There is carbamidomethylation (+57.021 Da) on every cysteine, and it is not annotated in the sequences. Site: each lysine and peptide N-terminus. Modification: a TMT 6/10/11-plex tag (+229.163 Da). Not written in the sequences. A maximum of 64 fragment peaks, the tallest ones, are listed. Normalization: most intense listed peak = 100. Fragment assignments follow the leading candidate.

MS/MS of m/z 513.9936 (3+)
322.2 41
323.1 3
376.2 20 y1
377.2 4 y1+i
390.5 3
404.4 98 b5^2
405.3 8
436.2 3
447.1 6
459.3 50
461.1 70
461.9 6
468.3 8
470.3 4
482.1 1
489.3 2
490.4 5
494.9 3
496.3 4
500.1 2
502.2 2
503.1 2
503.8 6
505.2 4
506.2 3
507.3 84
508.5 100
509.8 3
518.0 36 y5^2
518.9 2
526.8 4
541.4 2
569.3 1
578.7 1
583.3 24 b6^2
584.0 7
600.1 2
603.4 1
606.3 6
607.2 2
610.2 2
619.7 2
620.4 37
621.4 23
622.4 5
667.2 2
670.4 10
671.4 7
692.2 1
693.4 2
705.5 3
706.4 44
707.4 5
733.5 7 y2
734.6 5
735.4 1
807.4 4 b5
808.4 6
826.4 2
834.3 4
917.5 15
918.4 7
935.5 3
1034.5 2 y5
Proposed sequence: IYDSVKK 0.35; alternatively IVVEHIIMK 0.30; alternatively IYTEAKK 0.10; alternatively something else 0.25
Another sequence also explains some of the peaks.
Measured neutral mass: 1538.959 Da

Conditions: Origin (species): Homo sapiens. The study engineers an Fc-based transport vehicle binding CD98hc (SLC3A2) to carry antibodies across the blood-brain barrier, and characterises its kinetics and biodistribution in knock-in mice and cynomolgus monkeys. These runs are TMT-multiplexed proteomics of isolated brain vessels (capillaries), likely used to profile membrane transporter targets such as CD98hc at the blood-brain barrier. The runs are two TMT sets, each split into 8 high-pH fractions. Protease used: trypsin. Instrument: Orbitrap Fusion, CID. Fragment tolerance: 0.5 m/z.